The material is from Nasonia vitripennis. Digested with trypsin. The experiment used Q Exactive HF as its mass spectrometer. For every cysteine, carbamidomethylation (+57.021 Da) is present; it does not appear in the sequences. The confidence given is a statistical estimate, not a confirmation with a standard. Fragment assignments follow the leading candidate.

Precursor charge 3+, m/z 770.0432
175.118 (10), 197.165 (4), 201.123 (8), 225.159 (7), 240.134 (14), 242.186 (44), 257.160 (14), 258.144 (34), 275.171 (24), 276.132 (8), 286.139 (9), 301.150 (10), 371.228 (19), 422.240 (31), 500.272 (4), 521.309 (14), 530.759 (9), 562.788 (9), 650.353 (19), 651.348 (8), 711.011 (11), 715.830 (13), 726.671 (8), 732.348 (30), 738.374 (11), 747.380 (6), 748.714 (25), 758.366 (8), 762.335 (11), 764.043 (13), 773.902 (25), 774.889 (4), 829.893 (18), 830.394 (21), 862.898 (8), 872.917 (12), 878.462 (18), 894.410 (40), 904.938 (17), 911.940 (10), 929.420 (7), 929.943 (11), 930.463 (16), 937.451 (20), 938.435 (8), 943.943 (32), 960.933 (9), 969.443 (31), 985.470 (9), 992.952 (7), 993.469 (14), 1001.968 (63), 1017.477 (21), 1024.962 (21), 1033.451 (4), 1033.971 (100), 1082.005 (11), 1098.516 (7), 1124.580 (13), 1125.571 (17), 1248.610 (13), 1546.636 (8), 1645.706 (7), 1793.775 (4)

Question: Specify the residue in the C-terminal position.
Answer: Lysine, written K.

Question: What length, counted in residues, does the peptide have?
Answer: 20 residues long.

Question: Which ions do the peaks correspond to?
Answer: b2-NH3 225.159; b2 242.186; y2-H2O 257.160; y2-NH3 258.144; y2 275.171; int FQ 276.132; int GDL 286.139; b3 371.228; y3 422.240; b4 500.272; y4 521.309; b9++ 530.759; y5 650.353; b13++ 715.830; y19+++ 732.348; y13++ 738.374; precursor-CH4SO+++ 748.714; b6 762.335; precursor-H2O+++ 764.043; y14++ 773.902; b15++ 829.893; b15++ M+1 830.394; y7 878.462; b16++ 894.410; y17-CH4SO++ 937.451; b17++ 943.943; y17-NH3++ 960.933; y17++ 969.443; y18-CH4SO++ 1001.968; b18++ 1017.477; y18-H2O++ 1024.962; y18++ 1033.971; y11 1248.610

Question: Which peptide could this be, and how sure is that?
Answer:
1) LKEEM(+15.99)DAARPTGDLDEVFQK (firm)